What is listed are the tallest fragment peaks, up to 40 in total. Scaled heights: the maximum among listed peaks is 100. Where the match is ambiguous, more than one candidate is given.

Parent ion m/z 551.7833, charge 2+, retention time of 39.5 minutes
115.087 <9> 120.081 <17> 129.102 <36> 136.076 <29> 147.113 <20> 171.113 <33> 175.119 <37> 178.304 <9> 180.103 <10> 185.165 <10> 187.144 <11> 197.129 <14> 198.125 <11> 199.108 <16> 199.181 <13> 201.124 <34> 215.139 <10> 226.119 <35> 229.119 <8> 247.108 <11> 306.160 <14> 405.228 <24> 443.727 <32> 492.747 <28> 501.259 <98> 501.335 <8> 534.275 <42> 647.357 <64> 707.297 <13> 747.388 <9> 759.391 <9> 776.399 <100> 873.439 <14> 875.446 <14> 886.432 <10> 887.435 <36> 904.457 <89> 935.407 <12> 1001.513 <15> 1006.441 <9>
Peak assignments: y1+ +R at 175.12, y4+ +MVE at 534.28, y5+ +L at 647.36, y6+ +E at 776.40, y7+ +Q at 904.46, y8+ +P at 1001.51, y8++ at 501.26, b2+ +TP at 199.11, y7-NH3+ at 887.44, y7-H2O++ at 443.73, y8-NH3++ at 492.75, a2+ at 171.11, int(PQ-CO) at 198.13, int(VE-CO) at 201.12, int(PQ) at 226.12, int(VE) at 229.12
Hits:
1. TPQELMVER [near certain]
Calculated monoisotopic mass: 1101.5488 Da | Share of listed intensity explained: 67% | Precursor neutral mass: 1101.552 Da | Order not shown by the fragments: M6-E8

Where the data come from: Sample conditions: organism: Diploria labyrinthiformis; material: coral nubbin (tissue with skeleton). Proteolytic enzyme: trypsin. Data were collected on Orbitrap Fusion Lumos.